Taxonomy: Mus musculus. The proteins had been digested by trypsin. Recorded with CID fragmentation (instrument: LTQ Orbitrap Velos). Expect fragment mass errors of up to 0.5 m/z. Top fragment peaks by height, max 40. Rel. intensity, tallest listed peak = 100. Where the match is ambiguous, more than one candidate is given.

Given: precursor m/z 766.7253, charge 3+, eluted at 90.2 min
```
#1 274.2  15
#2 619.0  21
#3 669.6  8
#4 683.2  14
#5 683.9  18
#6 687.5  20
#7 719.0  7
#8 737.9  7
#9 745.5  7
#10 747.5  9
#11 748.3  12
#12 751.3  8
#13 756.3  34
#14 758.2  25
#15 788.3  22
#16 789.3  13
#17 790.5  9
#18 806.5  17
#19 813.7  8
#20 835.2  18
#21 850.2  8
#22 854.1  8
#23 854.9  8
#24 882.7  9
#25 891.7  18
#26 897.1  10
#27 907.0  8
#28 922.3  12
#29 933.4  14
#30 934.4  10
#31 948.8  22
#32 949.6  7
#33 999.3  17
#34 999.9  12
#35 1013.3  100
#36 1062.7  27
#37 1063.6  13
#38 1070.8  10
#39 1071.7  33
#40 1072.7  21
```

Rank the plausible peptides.
(+229.16)-AWWDRYEEFVGLNEVR
Match probability: 99%

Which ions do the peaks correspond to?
[(274.2, "y(2)"), (619.0, "b(7)++"), (683.2, "b(8)++"), (687.5, "y(6)"), (756.3, "y(12)++"), (788.3, "b(4)"), (789.3, "b(4) isotope"), (806.5, "b(10)++"), (813.7, "y(13)++"), (835.2, "b(11)++"), (882.7, "b(12)-H2O++"), (891.7, "b(12)++"), (933.4, "y(8)"), (934.4, "y(8) isotope"), (948.8, "b(13)++"), (999.3, "y(15)++"), (1013.3, "b(14)++"), (1062.7, "b(15)++ or y(9)")]